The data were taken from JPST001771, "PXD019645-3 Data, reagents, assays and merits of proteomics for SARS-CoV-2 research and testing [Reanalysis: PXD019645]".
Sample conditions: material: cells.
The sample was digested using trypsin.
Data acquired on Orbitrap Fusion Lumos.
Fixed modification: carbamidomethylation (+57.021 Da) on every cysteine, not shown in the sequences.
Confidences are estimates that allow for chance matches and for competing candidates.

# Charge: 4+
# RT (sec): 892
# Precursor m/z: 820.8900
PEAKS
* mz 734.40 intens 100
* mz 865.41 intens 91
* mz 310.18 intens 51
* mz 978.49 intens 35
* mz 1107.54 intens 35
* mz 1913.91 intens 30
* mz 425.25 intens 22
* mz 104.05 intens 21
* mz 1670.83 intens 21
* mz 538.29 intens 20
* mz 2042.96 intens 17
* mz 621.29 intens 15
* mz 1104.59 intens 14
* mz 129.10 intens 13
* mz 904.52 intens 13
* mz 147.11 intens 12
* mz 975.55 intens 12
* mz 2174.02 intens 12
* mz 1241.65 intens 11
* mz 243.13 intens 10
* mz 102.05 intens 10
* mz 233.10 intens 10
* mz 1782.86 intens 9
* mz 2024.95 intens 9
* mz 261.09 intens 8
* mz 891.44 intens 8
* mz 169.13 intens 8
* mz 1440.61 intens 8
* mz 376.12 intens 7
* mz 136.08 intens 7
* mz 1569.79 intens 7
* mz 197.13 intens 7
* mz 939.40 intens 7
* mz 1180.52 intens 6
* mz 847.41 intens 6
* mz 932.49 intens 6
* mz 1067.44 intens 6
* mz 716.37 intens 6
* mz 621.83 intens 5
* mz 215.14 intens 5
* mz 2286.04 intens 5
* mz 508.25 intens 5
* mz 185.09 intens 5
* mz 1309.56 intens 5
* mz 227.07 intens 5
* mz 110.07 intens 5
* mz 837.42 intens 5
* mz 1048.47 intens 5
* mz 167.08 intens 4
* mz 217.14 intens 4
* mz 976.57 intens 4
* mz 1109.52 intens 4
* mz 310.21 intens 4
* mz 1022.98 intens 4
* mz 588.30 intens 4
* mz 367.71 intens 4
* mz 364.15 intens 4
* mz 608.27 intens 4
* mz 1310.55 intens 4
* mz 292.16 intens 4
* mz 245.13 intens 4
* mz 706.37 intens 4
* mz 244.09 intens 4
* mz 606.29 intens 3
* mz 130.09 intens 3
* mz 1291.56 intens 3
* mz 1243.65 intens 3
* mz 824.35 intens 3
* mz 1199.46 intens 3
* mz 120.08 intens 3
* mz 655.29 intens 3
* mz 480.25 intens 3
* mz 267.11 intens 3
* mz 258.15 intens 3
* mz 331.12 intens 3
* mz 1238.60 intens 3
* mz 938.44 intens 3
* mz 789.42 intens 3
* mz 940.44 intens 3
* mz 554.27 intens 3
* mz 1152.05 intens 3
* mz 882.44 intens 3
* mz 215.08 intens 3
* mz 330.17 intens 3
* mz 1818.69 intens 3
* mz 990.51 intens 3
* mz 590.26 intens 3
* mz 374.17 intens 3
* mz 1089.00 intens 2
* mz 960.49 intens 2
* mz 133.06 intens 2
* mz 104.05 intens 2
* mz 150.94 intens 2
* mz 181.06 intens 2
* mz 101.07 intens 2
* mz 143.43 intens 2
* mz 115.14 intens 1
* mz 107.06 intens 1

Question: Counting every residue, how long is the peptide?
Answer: 28 residues long.

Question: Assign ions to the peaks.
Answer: 734.40 -> y(6) | 865.41 -> b(7) | 310.18 -> y(2) | 978.49 -> b(8) | 1107.54 -> b(9) | 1913.91 -> y(17) | 104.05 -> immonium M | 1670.83 -> y(15) | 538.29 -> y(4) | 2042.96 -> y(18) | 621.29 -> b(5) | 1104.59 -> y(10) | 129.10 -> y(1)-18 | 904.52 -> y(8) | 147.11 -> y(1) | 975.55 -> y(9) | 2174.02 -> y(19) | 1241.65 -> y(11) | 243.13 -> internal IE | 102.05 -> immonium E | 233.10 -> internal EM-28 | 2024.95 -> y(18)-18 | 261.09 -> internal EM | 891.44 -> y(16)-17^2+ | 169.13 -> internal PV-28 | 376.12 -> internal MED | 136.08 -> immonium Y | 1569.79 -> y(14) | 197.13 -> internal PV | 1180.52 -> b(20)-17^2+ | 847.41 -> b(7)-18 | 716.37 -> b(6)-18 | 215.14 -> internal IE-28 | 2286.04 -> y(20)-17 | 110.07 -> immonium H | 837.42 -> a(7) | 217.14 -> internal LM-28 | 310.21 -> internal IPV | 588.30 -> internal PVLDY | 367.71 -> y(6)^2+ | 364.15 -> internal FTD | 292.16 -> y(2)-18 | 245.13 -> internal LM | 244.09 -> internal DQ | 130.09 -> y(1)-17 | 120.08 -> immonium F | 267.11 -> internal HE | 258.15 -> b(2) | 331.12 -> internal TND | 1238.60 -> b(10) | 554.27 -> b(9)^2+ | 1152.05 -> y(20)^2+ | 330.17 -> internal TDL | 374.17 -> internal MIE | 1089.00 -> b(18)^2+ | 960.49 -> b(8)-18 | 101.07 -> immonium Q

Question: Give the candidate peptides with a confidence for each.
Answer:
1. KEFTDLMIEMEDQTNDVHEAGIPVLDYK, 99%

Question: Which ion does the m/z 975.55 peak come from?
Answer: The m/z 975.55 peak is y(9), meaning the last 9 residues (AGIPVLDYK), charge 1+.

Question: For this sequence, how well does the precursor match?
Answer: Error in ppm: -0.2 (calculated m/z 820.8902).